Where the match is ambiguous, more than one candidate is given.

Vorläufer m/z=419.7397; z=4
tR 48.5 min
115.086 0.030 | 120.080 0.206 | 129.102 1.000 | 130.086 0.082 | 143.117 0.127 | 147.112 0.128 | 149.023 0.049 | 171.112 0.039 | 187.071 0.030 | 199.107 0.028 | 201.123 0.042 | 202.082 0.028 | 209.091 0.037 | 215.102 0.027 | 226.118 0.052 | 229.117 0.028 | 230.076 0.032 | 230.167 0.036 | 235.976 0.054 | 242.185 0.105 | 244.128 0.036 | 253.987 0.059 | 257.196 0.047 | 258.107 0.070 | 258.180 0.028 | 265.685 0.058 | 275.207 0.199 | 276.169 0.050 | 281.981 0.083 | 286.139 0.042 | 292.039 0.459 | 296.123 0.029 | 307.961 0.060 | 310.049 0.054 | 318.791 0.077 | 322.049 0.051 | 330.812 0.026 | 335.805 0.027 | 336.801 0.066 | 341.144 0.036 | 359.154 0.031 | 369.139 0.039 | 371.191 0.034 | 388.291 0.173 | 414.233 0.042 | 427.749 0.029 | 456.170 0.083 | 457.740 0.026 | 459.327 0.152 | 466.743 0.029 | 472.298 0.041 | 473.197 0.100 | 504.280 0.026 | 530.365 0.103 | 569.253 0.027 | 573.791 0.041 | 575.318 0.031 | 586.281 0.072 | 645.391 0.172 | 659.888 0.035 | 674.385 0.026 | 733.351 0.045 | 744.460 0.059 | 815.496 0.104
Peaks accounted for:
* 147.112 = y1 +K
* 275.207 = y2 +K
* 388.291 = y3 +L
* 459.327 = y4 +A
* 230.167 = y4²⁺
* 530.365 = y5 +A
* 265.685 = y5²⁺
* 645.391 = y6 +D
* 744.460 = y7 +V
* 815.496 = y8 +A
* 472.298 = y9²⁺ +K
* 659.888 = y12²⁺ +DLF
* 230.076 = b2 +ND
* 473.197 = b4 +KD
* 586.281 = b5 +L
* 733.351 = b6 +F
* 466.743 = b8²⁺ +KA
* 573.791 = b10²⁺ +VD
* 129.102 = y1-H2O
* 130.086 = y1-NH3
* 257.196 = y2-H2O
* 258.180 = y2-NH3
* 341.144 = b3-NH3
* 456.170 = b4-NH3
* 569.253 = b5-NH3
* 457.740 = b8-H2O²⁺
* 202.082 = a2
* 143.117 = int. AV-CO
* 171.112 = int. AV
* 187.071 = int. DA
* 201.123 = int. DL-CO
* 215.102 = int. VD
* 229.117 = int. DL
* 242.185 = int. LK
* 244.128 = int. DK
* 258.107 = int. DAA
* 276.169 = int. FK
* 286.139 = int. AVD
* 359.154 = int. DKD
* 371.191 = int. DAAL
* 414.233 = int. KAVD
* 504.280 = int. KDLF
* 120.080 = immonium F
Match: NDKDLFKAVDAALKK, very high
Mass error: -0.5 ppm
Share of listed intensity explained: 74%
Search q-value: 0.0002
Source protein: Kininogen-1 (KNG1, P01042)
Residues: 29-43
Protein's organism: Homo sapiens
Measured neutral mass: 1674.930 Da
Order not fixed by the main ion series: N1-D2

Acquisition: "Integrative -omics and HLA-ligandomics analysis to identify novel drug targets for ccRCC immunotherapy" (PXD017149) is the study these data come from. The specimen is from Homo sapiens. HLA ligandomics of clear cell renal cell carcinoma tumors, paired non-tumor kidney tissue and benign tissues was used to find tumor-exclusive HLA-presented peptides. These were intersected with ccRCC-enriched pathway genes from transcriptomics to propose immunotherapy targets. HLA class I (W6/32) and class II (Tü39, L243) peptide complexes immunoaffinity purified from tissue; peptides analysed by reversed-phase nanoLC-MS/MS on LTQ Orbitrap, five technical replicates per sample; Proteome Discoverer search, unspecific cleavage, 5% FDR. Sample conditions: material: tumor tissue; clinical group: clear cell renal cell carcinoma; extract: HLA class II peptides (Tü39 and L243 immunoprecipitation). The analysis was done without digesting the sample with a protease. Instrument = LTQ Orbitrap; fragmentation = HCD.